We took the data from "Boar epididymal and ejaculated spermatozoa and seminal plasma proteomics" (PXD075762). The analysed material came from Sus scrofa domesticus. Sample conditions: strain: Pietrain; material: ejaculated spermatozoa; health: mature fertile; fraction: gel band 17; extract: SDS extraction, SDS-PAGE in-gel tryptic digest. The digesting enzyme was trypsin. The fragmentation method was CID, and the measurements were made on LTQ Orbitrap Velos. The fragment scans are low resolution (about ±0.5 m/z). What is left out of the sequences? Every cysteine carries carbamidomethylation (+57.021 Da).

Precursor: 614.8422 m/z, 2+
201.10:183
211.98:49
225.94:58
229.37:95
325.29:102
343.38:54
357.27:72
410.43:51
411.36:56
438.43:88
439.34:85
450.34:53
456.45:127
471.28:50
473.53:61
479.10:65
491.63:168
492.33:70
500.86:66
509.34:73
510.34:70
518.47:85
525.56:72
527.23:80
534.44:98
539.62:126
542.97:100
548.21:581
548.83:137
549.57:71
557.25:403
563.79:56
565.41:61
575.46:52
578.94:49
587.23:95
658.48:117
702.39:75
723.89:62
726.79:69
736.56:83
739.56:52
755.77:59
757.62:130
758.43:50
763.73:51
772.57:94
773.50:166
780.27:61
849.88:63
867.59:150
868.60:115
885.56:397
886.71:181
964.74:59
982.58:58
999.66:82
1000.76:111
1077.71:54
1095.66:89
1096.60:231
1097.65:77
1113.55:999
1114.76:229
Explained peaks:
229.37 y2+
325.29 b3-H2O+
343.38 b3+
438.43 b4-H2O+
456.45 b4+
509.34 b5-H2O+
557.25 b10++
702.39 y6+
739.56 b7-H2O+
757.62 b7+
758.43 b7+ iso1
773.50 y7+
867.59 b8-H2O+
885.56 b8+
999.66 y9+
1000.76 b9+
1095.66 b10-H2O+
1113.55 b10+
Candidate peptides:
  QTIIATEKN[+0.9840]IP	98%
Modified residues: deamidation on N9
Elemental formula: C54H93N13O19
Theoretical neutral mass: 1227.6711 Da
Precursor mass error: -1.0 ppm
Intensity explained: 42%
Bond coverage: 8 of 10
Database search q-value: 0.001
Measured neutral mass: 1227.670 Da
Residues the ladder does not order: Q1-T2, T6-E7